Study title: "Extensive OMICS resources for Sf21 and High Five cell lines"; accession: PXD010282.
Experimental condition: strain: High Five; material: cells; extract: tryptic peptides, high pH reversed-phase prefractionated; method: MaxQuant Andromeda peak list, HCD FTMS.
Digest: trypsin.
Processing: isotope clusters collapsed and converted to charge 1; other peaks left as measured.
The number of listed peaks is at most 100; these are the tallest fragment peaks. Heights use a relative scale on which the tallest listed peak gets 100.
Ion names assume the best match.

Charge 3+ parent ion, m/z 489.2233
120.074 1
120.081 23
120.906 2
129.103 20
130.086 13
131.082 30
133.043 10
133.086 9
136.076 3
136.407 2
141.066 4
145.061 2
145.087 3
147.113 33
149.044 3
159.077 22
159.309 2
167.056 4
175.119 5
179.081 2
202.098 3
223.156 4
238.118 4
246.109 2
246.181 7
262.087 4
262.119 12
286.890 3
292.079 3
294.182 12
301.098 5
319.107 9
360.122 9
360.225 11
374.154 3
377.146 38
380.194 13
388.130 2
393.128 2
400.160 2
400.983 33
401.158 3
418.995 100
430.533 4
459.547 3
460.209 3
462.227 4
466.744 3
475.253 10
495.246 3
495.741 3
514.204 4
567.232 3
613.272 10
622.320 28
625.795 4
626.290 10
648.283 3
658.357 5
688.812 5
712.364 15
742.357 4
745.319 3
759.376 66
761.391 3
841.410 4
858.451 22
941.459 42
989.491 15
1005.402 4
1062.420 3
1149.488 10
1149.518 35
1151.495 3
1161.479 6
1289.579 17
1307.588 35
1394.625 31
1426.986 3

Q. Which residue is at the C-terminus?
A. Lysine, K.

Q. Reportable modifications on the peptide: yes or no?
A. Yes. Reportable: carbamidomethylation on C5.

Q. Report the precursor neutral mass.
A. Computed: 1464.648 Da. Method: (m/z − 1.00728) × 3.

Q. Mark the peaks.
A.
y1 147.113
y2 246.181
y3 360.225
y4 475.253
y5 622.320
y6 759.376
y6²⁺ 380.194
y7 858.451
y8 989.491
y8²⁺ 495.246
y9 1149.518
y10²⁺ 625.795
y11 1307.588
y12 1394.625
b2 159.077
y1-H2O 129.103
y1-NH3 130.086
y6-NH3 742.357
y11-H2O 1289.579
y12-H2O²⁺ 688.812
b2-H2O 141.066
a2 131.082
int SG 145.061
int SGT 246.109
int TC[+57.0215] 262.087
int C[+57.0215]M 292.079
int GTC[+57.0215]-H2O 301.098
int GTC[+57.0215] 319.107
int FDN 377.146
int TC[+57.0215]M 393.128
int HFD 400.160
int HFDN 514.204
Imm-F 120.081
Imm-C(cam) 133.043

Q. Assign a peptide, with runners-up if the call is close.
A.
#1 ASGTC[+57.0215]MVHFDNVK, probability 0.99

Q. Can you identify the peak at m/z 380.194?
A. m/z: 380.194 | Ion: y6²⁺ | Description: the last 6 residues (HFDNVK), charge 2+

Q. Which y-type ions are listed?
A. y1, y2, y3, y4, y5, y6, y7, y8, y9, y10, y11 and y12.